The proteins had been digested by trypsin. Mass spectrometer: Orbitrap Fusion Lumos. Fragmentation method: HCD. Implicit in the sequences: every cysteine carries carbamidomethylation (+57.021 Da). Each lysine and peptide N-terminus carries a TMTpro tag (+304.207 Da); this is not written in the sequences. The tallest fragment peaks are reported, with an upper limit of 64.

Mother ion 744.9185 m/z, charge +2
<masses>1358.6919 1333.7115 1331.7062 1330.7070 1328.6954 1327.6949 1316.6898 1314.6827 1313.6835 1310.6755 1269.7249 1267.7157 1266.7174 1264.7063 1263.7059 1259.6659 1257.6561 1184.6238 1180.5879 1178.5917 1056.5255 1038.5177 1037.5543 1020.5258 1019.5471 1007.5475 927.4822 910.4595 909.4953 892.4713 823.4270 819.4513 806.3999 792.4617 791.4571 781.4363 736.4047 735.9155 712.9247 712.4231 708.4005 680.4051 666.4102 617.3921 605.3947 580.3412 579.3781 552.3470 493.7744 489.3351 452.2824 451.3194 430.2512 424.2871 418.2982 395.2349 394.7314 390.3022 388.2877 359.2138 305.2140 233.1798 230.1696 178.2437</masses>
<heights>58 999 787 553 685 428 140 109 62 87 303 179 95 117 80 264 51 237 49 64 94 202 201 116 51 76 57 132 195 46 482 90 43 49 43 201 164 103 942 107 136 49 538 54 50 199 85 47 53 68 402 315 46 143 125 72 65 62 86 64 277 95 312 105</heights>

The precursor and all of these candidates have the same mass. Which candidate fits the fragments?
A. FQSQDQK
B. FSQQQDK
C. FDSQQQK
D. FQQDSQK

Chosen: D (FQQDSQK). Matched b and y ions: 8 for A, 4 for B, 6 for C and 12 for D.

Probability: 0.99
Fragment annotation:
m/z 305.21: whole tag
m/z 424.29: a1
m/z 451.32: y1
m/z 452.28: b1
m/z 552.35: a2
m/z 579.38: y2
m/z 580.34: b2
m/z 666.41: y3
m/z 680.41: a3
m/z 708.40: b3
m/z 735.92: prec-H2O^2+
m/z 736.40: prec-NH3^2+
m/z 781.44: y4
m/z 806.40: b4-NH3
m/z 823.43: b4
m/z 892.47: y5-NH3
m/z 909.50: y5
m/z 910.46: b5
m/z 1019.55: y6-H2O
m/z 1037.55: y6
m/z 1038.52: b6